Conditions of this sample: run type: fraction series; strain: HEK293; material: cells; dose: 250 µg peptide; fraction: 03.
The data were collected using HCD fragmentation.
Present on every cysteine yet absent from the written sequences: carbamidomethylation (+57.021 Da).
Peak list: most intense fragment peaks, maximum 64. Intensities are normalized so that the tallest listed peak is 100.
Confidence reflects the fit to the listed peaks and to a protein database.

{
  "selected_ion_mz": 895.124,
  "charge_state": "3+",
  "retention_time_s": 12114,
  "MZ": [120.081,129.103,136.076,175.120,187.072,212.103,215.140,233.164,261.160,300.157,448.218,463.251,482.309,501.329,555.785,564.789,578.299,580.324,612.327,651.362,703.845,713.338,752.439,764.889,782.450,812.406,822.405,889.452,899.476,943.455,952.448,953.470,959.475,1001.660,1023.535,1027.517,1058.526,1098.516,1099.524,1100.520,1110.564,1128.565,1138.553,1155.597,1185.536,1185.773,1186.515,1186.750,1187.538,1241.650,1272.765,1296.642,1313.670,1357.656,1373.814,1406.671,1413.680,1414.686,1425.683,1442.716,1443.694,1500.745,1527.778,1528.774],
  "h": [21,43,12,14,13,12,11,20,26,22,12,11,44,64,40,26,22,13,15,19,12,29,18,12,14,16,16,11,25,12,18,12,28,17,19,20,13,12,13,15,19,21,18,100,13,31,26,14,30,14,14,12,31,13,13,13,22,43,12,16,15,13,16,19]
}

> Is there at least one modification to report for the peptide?
Yes, report oxidation on M8.

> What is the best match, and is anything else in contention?
#1 DAIKPNLM(+15.99)QTLEGTPVFVHAGPFAN - firm

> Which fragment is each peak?
448.218 y4, 713.338 y7, 812.406 y8, 959.475 y9, 1058.526 y10, 1155.597 y11, 578.299 y11++, 1313.670 y13, 1442.716 y14, 187.072 b2, 300.157 b3, 752.439 b7, 899.476 b8, 1027.517 b9, 1128.565 b10, 564.789 b10++, 1241.650 b11, 1528.774 b14, 764.889 b14++, 1138.553 y11-NH3, 1296.642 y13-NH3, 1425.683 y14-NH3, 1110.564 b10-H2O, 555.785 b10-H2O++, 612.327 b11-H2O++, 889.452 prec-NH3+++, 212.103 PN internal, 215.140 TL internal, 580.324 PVFVH internal, 651.362 PVFVHA internal, 120.081 immonium F

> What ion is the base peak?
m/z 1155.597 corresponds to y11, i.e. the last 11 residues (PVFVHAGPFAN), charge 1+.

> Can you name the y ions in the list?
y4, y7, y8, y9, y10, y11, y13 and y14.

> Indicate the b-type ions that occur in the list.
b2, b3, b7, b8, b9, b10, b11 and b14.